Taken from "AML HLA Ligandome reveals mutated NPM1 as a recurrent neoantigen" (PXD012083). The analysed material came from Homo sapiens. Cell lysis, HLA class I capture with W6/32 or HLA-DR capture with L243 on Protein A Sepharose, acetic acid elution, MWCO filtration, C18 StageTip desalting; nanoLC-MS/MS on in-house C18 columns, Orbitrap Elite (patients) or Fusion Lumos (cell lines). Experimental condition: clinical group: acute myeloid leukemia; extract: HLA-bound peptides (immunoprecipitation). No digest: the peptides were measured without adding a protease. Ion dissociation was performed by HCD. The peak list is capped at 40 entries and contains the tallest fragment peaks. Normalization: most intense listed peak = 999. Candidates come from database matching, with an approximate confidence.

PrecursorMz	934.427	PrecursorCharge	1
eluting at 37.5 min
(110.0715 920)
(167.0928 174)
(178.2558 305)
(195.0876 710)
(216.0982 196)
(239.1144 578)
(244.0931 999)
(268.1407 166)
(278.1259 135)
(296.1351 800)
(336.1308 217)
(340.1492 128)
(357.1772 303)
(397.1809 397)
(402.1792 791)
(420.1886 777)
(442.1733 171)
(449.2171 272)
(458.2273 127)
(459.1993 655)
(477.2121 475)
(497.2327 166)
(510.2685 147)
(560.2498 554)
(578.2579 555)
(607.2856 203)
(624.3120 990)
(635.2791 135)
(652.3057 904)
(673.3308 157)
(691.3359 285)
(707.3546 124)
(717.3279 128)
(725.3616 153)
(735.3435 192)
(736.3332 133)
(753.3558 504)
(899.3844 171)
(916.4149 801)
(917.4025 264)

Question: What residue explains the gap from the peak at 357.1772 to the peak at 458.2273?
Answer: The gap comes to 101.0501. The residue that fits is threonine (T), residue mass 101.0477.

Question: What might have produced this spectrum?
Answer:
1. NEITGHTY [99%]

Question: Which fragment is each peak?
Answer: y3 420.1886 | y4 477.2121 | y5 578.2579 | y6 691.3359 | b2 244.0931 | b3 357.1772 | b4 458.2273 | b6 652.3057 | b7 753.3558 | y3-H2O 402.1792 | y4-H2O 459.1993 | y5-H2O 560.2498 | y6-H2O 673.3308 | b5-H2O 497.2327 | b6-NH3 635.2791 | b7-H2O 735.3435 | b7-NH3 736.3332 | a2 216.0982 | a6 624.3120 | a7 725.3616 | p-H2O 916.4149 | p-NH3 917.4025 | int. GH-CO 167.0928 | int. GH 195.0876 | int. HT 239.1144 | int. TGH-H2O 278.1259 | int. TGH 296.1351 | int. TGHT 397.1809 | Imm-H 110.0715

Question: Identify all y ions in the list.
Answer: y3, y4, y5 and y6.

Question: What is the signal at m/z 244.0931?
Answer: The peak at m/z 244.0931 belongs to b2, i.e. the first 2 residues (NE), charge 1+.

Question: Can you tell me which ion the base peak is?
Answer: Peak at m/z 244.0931, assigned b2: the first 2 residues (NE), charge 1+.

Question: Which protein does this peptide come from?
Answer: DENN domain-containing protein 5A (DENND5A, Q6IQ26), residues 1033 to 1040 (other genes whose proteins hold it: 1).